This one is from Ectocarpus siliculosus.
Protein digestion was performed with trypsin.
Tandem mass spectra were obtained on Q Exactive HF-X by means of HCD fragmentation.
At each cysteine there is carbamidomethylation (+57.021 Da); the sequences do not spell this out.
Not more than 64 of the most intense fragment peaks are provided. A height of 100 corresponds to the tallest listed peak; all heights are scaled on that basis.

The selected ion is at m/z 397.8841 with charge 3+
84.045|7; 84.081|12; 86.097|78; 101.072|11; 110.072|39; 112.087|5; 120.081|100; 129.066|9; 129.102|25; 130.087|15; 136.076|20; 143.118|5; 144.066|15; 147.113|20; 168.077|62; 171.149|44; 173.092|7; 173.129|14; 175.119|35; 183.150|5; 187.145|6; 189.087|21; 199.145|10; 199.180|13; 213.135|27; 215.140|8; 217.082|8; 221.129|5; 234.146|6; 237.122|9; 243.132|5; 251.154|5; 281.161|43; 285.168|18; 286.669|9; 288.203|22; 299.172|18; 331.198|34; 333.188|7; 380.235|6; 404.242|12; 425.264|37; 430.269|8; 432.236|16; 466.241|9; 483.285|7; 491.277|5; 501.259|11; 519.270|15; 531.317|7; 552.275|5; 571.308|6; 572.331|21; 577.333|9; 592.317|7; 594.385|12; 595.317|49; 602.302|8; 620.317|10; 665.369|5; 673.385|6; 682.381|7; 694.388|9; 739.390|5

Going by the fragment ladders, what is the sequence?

Taking the precursor at m/z 397.8841 with its charge of 3+, we get a neutral mass of 1190.630 Da.

y-ion ladder, read starting at the C-terminus, from H2O plus a proton (19.018):
y1 175.119: +156.101 = R
y2 288.203: +113.084 = L/I
y3 425.264: +137.061 = H
y4 572.331: +147.067 = F
y5 673.385: +101.054 = T
MH+ minus the last y ion: 518.25 = unidentified residues

b series, read from the N-terminus, beginning at a proton (1.007):
b? 285.168: +284.161 = maybe Q + R; order not shown
b? 432.236: +147.068 = F
b? 519.270: +87.034 = S
b? 620.317: +101.047 = T

What the steps support is [284.161 Da]FSTFHLR; they leave the rest open. L stands for leucine or isoleucine, which have the same mass.

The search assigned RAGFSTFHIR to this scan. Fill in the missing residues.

284.161 Da is RAG, whose residues add up to 284.160.
The peptide's calculated mass is 1190.631 Da.

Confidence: 0.99
Identified fragments: 86.097 is imm L/I, 101.072 is int. AG-CO, 110.072 is imm H, 112.087 is imm R-NH3, 120.081 is imm F, 129.066 is int. AG, 175.119 is y1, 189.087 is int. ST, 213.135 is y3²⁺, 285.168 is b3, 286.669 is y4²⁺, 288.203 is y2, 404.242 is a4, 425.264 is y3, 432.236 is b4, 491.277 is a5, 501.259 is b5-H2O, 519.270 is b5, 572.331 is y4, 592.317 is a6, 602.302 is b6-H2O, 620.317 is b6, 673.385 is y5